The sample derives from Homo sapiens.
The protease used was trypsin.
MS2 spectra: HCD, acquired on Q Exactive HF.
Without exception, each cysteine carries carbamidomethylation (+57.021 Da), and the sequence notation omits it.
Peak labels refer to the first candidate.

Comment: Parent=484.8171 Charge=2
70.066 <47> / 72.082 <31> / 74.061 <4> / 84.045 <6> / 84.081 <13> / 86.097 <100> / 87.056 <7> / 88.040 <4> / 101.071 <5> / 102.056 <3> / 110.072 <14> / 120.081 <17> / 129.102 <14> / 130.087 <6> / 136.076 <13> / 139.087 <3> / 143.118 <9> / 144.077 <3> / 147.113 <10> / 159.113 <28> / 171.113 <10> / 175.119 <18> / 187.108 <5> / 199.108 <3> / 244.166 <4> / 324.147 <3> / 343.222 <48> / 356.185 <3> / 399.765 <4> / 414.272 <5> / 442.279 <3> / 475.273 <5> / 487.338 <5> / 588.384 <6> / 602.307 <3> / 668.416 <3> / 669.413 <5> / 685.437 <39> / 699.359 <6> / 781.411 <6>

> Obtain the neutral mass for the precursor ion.
967.620 Da, found by subtracting 1.00728 from the m/z and multiplying the difference by 2.

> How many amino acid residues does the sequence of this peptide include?
Length: 9 residues.

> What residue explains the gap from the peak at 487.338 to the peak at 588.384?
Gap 101.046: threonine (T), residue mass 101.048.

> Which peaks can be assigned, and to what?
175.119 y1; 487.338 y4; 588.384 y5; 685.437 y6; 343.222 y6++; 399.765 y7++; 171.113 b2; 668.416 y6-NH3; 143.118 a2; 199.108 int PT; 414.272 int TALK; 70.066 immonium P; 74.061 immonium T; 84.081 immonium K-NH3; 86.097 immonium L/I

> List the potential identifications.
LGLPTALKR 0.99

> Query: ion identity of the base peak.
It is immonium L/I at m/z 86.097: the immonium ion of leucine or isoleucine.

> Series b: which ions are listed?
b2.